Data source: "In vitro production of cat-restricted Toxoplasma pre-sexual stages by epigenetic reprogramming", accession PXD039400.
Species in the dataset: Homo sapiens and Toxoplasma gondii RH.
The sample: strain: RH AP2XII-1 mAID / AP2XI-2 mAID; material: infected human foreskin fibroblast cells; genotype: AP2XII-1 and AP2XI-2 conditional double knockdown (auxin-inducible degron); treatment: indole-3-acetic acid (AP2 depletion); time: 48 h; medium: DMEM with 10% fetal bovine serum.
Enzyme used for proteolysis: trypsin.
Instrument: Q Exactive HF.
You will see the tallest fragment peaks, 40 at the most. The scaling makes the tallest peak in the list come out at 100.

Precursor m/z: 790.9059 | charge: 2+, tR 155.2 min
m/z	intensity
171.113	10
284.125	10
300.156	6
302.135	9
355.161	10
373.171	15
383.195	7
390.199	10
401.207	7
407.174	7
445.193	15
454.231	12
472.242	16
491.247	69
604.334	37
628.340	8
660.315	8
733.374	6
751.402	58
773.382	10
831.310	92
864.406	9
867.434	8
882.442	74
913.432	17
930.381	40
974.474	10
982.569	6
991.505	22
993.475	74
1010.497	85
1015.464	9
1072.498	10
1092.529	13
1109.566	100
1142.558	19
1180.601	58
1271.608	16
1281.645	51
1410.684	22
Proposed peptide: VAETAVQMFITQDK
Confidence in the match: near certain, 99%
Modifications: none
Molecular formula: C69H113N17O23S
Precursor mass error: +3.6 ppm
Share of listed intensity explained: 71%
Cleavages seen: 10 of 13
Stretches of unproven order: V1-A2, Q12-K14
Assignments: [(390.20, "y3"), (491.25, "y4"), (604.33, "y5"), (751.40, "y6"), (882.44, "y7"), (1010.50, "y8"), (1109.57, "y9"), (1180.60, "y10"), (1281.65, "y11"), (1410.68, "y12"), (171.11, "b2"), (300.16, "b3"), (401.21, "b4"), (472.24, "b5"), (373.17, "y3-17"), (993.48, "y8-17"), (1092.53, "y9-17"), (383.20, "b4-18"), (454.23, "b5-18"), (284.13, "internal AET-18"), (302.14, "internal AET"), (407.17, "internal QMF")]